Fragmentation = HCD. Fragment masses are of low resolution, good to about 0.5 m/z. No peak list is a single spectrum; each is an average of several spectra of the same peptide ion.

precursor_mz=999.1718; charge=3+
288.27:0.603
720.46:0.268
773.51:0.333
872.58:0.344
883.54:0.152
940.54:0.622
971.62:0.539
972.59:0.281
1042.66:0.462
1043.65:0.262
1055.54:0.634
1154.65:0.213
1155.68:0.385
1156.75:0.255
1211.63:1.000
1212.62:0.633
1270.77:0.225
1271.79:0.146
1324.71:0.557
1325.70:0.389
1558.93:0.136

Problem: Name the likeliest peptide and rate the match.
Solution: RYPLQDVVALDSSNIIGVDGYTTDDLR
Confidence: 0.99

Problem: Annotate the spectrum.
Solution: 288.27 y2, 720.46 y6, 883.54 y7, 940.54 y8, 1055.54 y9, 1154.65 y10, 1211.63 y11, 1324.71 y12, 773.51 b6, 872.58 b7, 971.62 b8, 1042.66 b9, 1155.68 b10, 1270.77 b11, 1558.93 b14, 972.59 b8 13C, 1043.65 b9 13C, 1156.75 b10 13C, 1212.62 y11 13C, 1271.79 b11 13C, 1325.70 y12 13C

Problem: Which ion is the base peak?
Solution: The identity of the m/z 1211.63 peak is y11: the last 11 residues (GVDGYTTDDLR), charge 1+.

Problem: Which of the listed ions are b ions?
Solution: b6, b7, b8, b9, b10, b11 and b14.

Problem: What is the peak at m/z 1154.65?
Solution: The peak at m/z 1154.65 is the ion y10, which here means the last 10 residues (VDGYTTDDLR), charge 1+.